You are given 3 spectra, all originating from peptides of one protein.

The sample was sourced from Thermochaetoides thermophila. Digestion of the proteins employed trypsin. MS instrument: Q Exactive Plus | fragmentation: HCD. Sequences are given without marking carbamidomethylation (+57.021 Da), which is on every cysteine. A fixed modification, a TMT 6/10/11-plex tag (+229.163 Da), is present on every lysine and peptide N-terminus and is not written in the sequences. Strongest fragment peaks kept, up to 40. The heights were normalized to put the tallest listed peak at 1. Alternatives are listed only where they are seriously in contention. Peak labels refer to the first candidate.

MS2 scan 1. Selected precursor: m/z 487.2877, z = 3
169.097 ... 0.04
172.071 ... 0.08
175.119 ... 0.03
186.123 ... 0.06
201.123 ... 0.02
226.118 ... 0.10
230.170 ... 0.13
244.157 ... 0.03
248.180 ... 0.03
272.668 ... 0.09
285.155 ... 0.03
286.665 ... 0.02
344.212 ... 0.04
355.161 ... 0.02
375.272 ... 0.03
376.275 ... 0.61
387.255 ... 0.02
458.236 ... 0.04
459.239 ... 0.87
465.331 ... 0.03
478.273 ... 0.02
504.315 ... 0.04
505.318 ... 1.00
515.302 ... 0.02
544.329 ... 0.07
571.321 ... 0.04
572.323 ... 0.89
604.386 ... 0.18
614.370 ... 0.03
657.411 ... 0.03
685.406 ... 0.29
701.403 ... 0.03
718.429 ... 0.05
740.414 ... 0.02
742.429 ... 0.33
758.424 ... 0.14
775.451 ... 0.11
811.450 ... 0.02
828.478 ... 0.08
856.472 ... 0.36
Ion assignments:
376.28: y1
505.32: y2
604.39: y3
718.43: y4
775.45: y5
344.21: b1
459.24: b2
572.32: b3
685.41: b4
742.43: b5
856.47: b6
244.16: y2-18^2
701.40: y4-17
758.42: y5-17
544.33: a3
657.41: a4
828.48: a6
172.07: internal-GN
285.16: internal-LGN
230.17: cleaved tag
Sequences that fit:
1. NDILGNVEK 99%

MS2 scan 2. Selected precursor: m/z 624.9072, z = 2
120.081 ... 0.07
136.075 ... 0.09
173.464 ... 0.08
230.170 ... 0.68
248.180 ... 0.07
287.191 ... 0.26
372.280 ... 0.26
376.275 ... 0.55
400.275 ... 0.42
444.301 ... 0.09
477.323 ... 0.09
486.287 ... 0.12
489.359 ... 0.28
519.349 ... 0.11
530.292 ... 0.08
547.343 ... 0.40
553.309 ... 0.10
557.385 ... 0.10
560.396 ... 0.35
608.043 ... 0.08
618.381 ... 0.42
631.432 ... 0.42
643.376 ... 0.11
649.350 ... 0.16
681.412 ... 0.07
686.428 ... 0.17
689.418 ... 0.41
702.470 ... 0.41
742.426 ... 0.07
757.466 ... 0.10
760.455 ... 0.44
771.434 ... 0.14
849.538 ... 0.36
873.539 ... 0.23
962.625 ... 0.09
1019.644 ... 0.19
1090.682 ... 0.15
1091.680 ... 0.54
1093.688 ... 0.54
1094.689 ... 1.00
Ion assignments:
376.28: y1
489.36: y2
560.40: y3
631.43: y4
702.47: y5
849.54: y6
962.63: y7
287.19: b1
400.28: b2
547.34: b3
618.38: b4
689.42: b5
760.46: b6
873.54: b7
372.28: a2
519.35: a3
120.08: F immonium
230.17: cleaved tag
Sequences that fit:
1. GLFAAALK 99%

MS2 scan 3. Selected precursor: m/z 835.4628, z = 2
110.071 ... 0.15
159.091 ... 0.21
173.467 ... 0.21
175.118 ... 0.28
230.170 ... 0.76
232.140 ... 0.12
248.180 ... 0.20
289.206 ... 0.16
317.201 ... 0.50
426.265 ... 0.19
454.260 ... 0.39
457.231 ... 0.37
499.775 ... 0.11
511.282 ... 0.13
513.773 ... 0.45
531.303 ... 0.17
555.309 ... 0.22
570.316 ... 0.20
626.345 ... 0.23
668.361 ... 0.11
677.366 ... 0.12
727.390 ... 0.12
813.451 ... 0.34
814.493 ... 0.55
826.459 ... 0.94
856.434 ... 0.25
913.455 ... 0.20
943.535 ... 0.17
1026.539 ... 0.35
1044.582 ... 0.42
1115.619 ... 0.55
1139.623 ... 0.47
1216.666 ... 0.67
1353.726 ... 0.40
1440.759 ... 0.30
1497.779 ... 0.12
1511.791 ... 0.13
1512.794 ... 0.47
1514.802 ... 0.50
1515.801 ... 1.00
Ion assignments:
175.12: y1
232.14: y2
531.30: y4
814.49: y7
943.54: y8
1044.58: y9
1115.62: y10
1216.67: y11
1353.73: y12
677.37: y12^2
317.20: b1
454.26: b2
555.31: b3
626.35: b4
727.39: b5
856.43: b6
913.46: b7
457.23: b7^2
1026.54: b8
513.77: b8^2
1139.62: b9
570.32: b9^2
668.36: y12-18^2
289.21: a1
426.27: a2
826.46: p-18^2
110.07: H immonium
159.09: W immonium
230.17: cleaved tag
Sequences that fit:
1. SHTATEGLLWLGR 99%

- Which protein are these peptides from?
  Putative glycolipid transporter protein (CTHT_0030870, G0S465, Chaetomium thermophilum).

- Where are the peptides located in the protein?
  NDILGNVEK (61-69), SHTATEGLLWLGR (96-108), GLFAAALK (150-157).

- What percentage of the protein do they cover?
  In residues: 30 of 206, or 15%.